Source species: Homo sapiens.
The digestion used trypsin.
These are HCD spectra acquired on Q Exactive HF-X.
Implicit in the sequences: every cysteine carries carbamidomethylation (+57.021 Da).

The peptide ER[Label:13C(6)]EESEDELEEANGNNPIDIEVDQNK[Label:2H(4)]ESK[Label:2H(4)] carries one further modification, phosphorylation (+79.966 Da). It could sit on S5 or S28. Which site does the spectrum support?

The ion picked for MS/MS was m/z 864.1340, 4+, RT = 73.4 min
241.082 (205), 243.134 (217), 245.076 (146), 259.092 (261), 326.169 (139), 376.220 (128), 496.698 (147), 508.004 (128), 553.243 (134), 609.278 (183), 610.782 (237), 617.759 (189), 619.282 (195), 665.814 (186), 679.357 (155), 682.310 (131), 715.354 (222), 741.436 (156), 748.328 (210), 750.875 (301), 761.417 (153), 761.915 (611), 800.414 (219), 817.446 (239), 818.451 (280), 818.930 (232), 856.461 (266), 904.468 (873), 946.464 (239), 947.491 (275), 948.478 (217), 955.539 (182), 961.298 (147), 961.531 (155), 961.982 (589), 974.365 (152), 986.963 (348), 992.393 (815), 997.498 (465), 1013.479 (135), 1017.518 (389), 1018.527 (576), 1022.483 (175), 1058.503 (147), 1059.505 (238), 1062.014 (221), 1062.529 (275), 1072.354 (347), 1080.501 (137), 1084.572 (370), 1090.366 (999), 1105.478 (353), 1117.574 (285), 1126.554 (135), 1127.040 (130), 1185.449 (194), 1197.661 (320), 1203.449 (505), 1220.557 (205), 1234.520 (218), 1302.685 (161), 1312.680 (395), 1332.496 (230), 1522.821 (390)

S5 is the site: ER[Label:13C(6)]EES[Phospho]EDELEEANGNNPIDIEVDQNK[Label:2H(4)]ESK[Label:2H(4)]. The assignment to S5 agrees with y13++ at 761.915, y16++ at 904.468 and b8 at 1090.366, while the assignment to S28 does not.

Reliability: 90%
Marked peaks:
241.08 EE-H2O internal
243.13 EL internal
245.08 ED internal
259.09 EE internal
326.17 PID internal
496.70 b8-H3PO4++
553.24 b9-H3PO4++
617.76 b10-H3PO4++
619.28 b5-H3PO4
741.44 y6
748.33 b6-H3PO4
761.92 y13++
818.93 y14++
856.46 y7
904.47 y16++
955.54 y8
992.39 b8-H3PO4
1072.35 b8-H2O
1084.57 y9
1090.37 b8
1105.48 b9-H3PO4
1185.45 b9-H2O
1197.66 y10
1203.45 b9
1234.52 b10-H3PO4
1312.68 y11
1332.50 b10
1522.82 y13